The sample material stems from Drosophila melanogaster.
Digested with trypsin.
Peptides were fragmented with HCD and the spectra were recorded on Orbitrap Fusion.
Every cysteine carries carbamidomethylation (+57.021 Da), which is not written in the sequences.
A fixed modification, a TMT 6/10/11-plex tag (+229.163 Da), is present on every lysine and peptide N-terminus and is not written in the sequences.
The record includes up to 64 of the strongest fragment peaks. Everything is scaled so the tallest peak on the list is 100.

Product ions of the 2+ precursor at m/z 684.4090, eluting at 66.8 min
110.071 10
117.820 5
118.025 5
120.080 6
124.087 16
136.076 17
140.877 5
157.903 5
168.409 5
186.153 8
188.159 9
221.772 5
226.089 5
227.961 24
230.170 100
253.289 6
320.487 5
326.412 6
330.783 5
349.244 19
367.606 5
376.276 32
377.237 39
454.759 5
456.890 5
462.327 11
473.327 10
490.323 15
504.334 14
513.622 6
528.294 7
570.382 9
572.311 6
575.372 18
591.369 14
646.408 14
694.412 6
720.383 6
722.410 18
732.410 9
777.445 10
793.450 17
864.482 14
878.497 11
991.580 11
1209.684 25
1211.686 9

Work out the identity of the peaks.
m/z 376.276: y1 +K
m/z 504.334: y2 +Q
m/z 575.372: y3 +A
m/z 646.408: y4 +A
m/z 777.445: y5 +M
m/z 878.497: y6 +T
m/z 991.580: y7 +I
m/z 377.237: b1 +F
m/z 490.323: b2 +I
m/z 591.369: b3 +T
m/z 722.410: b4 +M
m/z 793.450: b5 +A
m/z 864.482: b6 +A
m/z 349.244: a1
m/z 462.327: a2
m/z 694.412: a4
m/z 120.080: Imm-F
m/z 230.170: intact tag

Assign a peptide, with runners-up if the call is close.
FITMAAQK (99%)

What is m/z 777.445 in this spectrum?
The peak at m/z 777.445 comes from y5, that is, the last 5 residues (MAAQK), charge 1+.

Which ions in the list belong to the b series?
b1, b2, b3, b4, b5 and b6.